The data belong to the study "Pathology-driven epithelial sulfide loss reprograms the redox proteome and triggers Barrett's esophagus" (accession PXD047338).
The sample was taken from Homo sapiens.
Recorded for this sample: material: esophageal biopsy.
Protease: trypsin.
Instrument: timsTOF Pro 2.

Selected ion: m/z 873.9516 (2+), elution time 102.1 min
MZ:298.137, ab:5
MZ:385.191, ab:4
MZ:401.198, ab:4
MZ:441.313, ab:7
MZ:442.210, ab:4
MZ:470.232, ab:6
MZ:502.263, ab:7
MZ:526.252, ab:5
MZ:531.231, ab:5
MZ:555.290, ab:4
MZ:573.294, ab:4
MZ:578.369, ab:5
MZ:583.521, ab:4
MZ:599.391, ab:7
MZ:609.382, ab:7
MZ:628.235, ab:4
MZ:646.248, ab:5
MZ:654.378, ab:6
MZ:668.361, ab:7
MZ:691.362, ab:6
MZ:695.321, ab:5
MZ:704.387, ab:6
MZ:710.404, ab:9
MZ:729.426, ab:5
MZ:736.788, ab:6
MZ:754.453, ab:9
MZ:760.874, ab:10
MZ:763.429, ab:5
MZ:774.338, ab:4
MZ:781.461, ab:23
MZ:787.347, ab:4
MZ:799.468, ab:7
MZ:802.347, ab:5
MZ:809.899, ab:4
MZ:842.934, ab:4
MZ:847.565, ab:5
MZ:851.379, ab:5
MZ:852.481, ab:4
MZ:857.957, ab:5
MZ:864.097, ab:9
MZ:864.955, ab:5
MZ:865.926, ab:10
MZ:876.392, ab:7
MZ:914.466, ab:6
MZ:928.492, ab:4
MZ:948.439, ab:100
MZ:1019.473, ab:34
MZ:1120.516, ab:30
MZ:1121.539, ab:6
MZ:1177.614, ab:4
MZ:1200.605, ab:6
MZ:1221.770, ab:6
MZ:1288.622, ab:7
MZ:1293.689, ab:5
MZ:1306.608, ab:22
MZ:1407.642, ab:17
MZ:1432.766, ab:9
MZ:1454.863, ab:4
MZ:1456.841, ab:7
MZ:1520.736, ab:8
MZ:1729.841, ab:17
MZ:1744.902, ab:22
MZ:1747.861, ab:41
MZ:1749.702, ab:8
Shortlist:
1. IILTWTAPGDNFDVGK (confidence 0.90)
Monoisotopic mass: 1745.8988 Da | Share of listed intensity explained: 47% | Bond coverage: 7 of 15 | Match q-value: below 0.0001 | Protein: Calcium-activated chloride channel regulator 4 (CLCA4, Q14CN2) | Location: 770-785 | Species: Homo sapiens
Peak labels:
401.198  y4-NH3+
441.313  b4+
502.263  int(LTWT)
609.382  b5-H2O+
646.248  int(PGDNFD)
695.321  y13-H2O++
760.874  y14++
781.461  b7-H2O+
799.468  b7+
851.379  y8+
864.955  parent-H2O++
948.439  y9+
1019.473  y10+
1120.516  y11+
1306.608  y12+
1407.642  y13+
1520.736  y14+